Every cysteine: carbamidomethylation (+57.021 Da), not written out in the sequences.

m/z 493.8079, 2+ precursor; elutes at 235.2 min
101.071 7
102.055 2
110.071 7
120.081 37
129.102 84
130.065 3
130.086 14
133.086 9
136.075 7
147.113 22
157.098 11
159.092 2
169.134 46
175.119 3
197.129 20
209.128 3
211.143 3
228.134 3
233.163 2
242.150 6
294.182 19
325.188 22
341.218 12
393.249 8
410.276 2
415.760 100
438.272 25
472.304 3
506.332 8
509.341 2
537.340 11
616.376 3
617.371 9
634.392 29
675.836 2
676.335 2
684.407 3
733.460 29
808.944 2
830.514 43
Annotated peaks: {"Imm-Q": 101.07, "Imm-F": 120.08, "a1+": 129.10, "y1-NH3+": 130.09, "y1+": 147.11, "b1+": 157.10, "int PV-CO": 169.13, "int PV": 197.13, "int VQ": 228.13, "int QL": 242.15, "y2+": 294.18, "int PVQ": 325.19, "int VQL": 341.22, "y3+": 393.25, "y7++": 415.76, "int PVQL": 438.27, "y4+": 506.33, "int PVQLV": 537.34, "y5-NH3+": 617.37, "y5+": 634.39, "int PVQLVF": 684.41, "y6+": 733.46, "y7+": 830.51}
ID: (carb)-IPVQLVFK
Estimated confidence: almost certain, 99%
Other candidates: -
Mods: carbamylation on the N-terminus
Molecular formula: C48H79N11O11
Bond coverage: 7 of 7
Protein's organism: Homo sapiens
Neutral mass: 985.601 Da
Residues the ladder does not order: none

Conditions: Sampled organism(s): Homo sapiens. Enzymatic digestion was performed using trypsin. Ion dissociation was performed by HCD.